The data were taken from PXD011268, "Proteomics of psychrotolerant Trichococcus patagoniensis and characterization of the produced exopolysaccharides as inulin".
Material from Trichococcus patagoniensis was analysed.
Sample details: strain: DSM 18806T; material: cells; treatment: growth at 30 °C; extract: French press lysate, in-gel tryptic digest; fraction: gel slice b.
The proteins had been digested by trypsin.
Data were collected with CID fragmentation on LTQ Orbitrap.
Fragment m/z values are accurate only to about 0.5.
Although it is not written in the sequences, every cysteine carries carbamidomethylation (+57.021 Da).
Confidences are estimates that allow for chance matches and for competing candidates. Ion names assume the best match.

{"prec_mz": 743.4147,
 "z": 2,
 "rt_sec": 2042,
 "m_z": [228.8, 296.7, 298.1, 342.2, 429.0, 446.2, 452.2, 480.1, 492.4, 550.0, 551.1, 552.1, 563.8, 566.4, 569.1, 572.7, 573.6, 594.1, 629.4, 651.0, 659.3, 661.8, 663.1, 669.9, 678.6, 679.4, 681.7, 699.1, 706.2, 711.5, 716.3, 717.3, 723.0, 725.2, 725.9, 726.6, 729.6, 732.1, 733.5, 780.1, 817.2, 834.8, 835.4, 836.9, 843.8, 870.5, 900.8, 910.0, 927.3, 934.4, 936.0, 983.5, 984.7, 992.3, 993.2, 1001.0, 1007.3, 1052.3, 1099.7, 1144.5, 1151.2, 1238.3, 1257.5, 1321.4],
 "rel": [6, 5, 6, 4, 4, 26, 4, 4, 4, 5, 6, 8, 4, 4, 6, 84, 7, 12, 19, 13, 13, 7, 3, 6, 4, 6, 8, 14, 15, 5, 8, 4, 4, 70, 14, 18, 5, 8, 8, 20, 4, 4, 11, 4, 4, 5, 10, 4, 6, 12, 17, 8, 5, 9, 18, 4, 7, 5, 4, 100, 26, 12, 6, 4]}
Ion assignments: 706.2 [y(7)] | 835.4 [y(8)] | 934.4 [y(9)] | 1144.5 [y(11)] | 572.7 [y(11)++] | 1257.5 [y(12)] | 629.4 [y(12)++] | 228.8 [b(2)] | 342.2 [b(3)] | 552.1 [b(5)] | 651.0 [b(6)] | 780.1 [b(7)] | 1052.3 [b(10)] | 1151.2 [b(11)] | 1238.3 [b(12)] | 817.2 [y(8)-H2O] | 1321.4 [b(13)-H2O]
Candidates, best first:
1. DILPIVEGSQVSTK (confident)
Molecular formula: C65H112N16O23 | Calculated monoisotopic mass: 1484.8086 Da | Bond coverage: 8 of 13 | Observed mass: 1484.815 Da | Order not fixed by the main ion series: D1-I2, P4-I5, G8-Q10, T13-K14